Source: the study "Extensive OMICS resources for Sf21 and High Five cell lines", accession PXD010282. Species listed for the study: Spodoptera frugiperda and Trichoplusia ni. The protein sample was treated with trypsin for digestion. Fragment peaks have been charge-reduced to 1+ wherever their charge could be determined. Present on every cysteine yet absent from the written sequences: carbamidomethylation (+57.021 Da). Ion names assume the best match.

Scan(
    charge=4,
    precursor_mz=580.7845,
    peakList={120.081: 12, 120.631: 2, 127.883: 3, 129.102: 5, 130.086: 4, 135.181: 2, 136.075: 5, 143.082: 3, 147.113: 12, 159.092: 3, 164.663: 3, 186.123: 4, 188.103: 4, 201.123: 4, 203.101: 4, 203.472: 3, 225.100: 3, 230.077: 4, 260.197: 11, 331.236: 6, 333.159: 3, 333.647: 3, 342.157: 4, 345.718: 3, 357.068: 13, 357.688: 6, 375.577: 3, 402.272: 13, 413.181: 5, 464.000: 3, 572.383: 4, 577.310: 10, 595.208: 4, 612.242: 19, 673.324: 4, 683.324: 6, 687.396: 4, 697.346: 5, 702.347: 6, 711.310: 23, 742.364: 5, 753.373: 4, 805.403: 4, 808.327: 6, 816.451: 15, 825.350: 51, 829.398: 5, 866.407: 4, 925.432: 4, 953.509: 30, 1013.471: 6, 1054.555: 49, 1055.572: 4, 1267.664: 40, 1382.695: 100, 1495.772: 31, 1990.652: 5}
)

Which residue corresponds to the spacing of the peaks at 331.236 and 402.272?
A gap of 71.036 fits alanine (A), residue mass 71.037.

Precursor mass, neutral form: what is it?
Evaluating 4 × (m/z − 1.00728) gives 2319.109 Da.

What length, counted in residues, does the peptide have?
A total of 22 residues.

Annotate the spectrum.
y13	1382.695
b8	825.350
y10	1054.555
y12	1267.664
y14	1495.772
y9	953.509
b7	711.310
b6	612.242
y8	816.451
y4	402.272
y1	147.113
y2	260.197
y11++	577.310
y20+++	702.347
y3	331.236
b8-NH3	808.327
y13-NH3++	683.324
y1-H2O	129.102
b8++	413.181
y7	687.396
a2	188.103
y15++	805.403
DN internal	230.077
VT internal	201.123
b6-NH3	595.208
y1-NH3	130.086
y19+++	673.324
y6	572.383
AA internal	143.082
SH internal	225.100

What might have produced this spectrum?
  NTSHGDVNLDNVTHEDAVAALK (prob. 0.99)

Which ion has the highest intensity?
That's y13 at m/z 1382.695, in other words the last 13 residues (DNVTHEDAVAALK), charge 1+.

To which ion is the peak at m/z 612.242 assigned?
m/z 612.242 is identified as b6, representing the first 6 residues (NTSHGD), charge 1+.

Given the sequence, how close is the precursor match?
The deviation from the calculated m/z of 580.7846 is -0.1 ppm.

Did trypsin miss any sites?
No missed cleavages.